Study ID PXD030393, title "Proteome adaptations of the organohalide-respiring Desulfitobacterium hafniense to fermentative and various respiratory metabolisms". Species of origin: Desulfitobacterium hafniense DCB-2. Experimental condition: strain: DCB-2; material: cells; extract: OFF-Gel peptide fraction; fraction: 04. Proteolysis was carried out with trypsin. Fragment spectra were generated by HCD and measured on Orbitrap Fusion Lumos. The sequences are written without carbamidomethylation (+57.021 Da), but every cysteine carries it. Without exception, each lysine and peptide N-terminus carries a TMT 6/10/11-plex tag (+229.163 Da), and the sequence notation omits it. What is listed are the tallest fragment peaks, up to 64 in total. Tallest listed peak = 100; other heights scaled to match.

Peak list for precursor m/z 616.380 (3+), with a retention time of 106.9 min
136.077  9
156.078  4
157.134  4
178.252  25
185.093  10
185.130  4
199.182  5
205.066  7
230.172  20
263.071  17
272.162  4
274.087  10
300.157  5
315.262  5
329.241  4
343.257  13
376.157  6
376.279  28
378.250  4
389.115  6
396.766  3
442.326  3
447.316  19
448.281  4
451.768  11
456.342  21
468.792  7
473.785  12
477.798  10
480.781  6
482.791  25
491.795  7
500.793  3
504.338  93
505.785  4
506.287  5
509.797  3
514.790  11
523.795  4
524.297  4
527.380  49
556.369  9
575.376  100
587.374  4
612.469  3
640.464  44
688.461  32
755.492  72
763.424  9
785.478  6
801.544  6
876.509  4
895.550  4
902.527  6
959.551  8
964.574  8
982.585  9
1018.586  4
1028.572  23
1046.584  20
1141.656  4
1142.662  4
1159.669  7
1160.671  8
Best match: IIALDM(+15.99)GSLIAGAK (99%)
Modifications: oxidation on M6; Theoretical neutral mass: 1846.1004 Da; Intensity explained: 72%; Bond coverage: 13 of 13; Protein match: Chaperone protein ClpB (clpB, B8FXB9); Location: 240-253; Taxon: Desulfitobacterium hafniense; Neutral mass: 1846.118 Da; Order not shown by the fragments: none
Peak identities:
575.376	y4
504.338	y3
755.492	b5
527.380	b3
640.464	b4
688.461	y5
376.279	y1
1028.572	b8-H2O
456.342	b2
230.172	cleaved tag
1046.584	b8
447.316	y2
263.071	internal DM(+15.99)
343.257	b1
982.585	b8-CH4SO
959.551	b7
1160.671	b9 iso1
1159.669	b9
205.066	internal M(+15.99)G
376.157	internal LDM(+15.99)
801.544	y6
902.527	b6
300.157	internal ALD
315.262	a1
1018.586	a8
157.134	internal IA-CO
1142.662	b9-H2O iso1
1141.656	b9-H2O
895.550	b7-CH4SO
185.130	internal IA
612.469	a4